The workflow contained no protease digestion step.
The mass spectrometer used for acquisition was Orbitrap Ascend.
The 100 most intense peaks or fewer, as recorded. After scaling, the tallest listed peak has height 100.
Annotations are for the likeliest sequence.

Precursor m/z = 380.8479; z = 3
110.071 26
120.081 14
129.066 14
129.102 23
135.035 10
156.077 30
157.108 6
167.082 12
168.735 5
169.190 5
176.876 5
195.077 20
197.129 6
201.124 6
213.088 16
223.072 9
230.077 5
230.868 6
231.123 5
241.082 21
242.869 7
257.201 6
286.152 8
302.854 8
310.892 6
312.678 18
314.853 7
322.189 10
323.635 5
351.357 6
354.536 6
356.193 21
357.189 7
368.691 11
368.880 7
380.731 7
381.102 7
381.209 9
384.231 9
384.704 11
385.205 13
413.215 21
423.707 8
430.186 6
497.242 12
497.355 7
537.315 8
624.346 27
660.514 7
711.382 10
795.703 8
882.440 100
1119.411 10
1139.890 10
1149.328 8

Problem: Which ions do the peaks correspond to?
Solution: y9 882.440 | y5 624.346 | y8²⁺ 413.215 | b2-H2O 241.082 | y6²⁺ 356.193 | y5²⁺ 312.678 | imm F 120.081 | y10-H2O²⁺ 497.242 | y7²⁺ 384.704 | y6 711.382 | y2 322.189 | y4 537.315

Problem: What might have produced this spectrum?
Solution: EEGGGSSSKRF
Conf.: 0.99
Close rivals: none in contention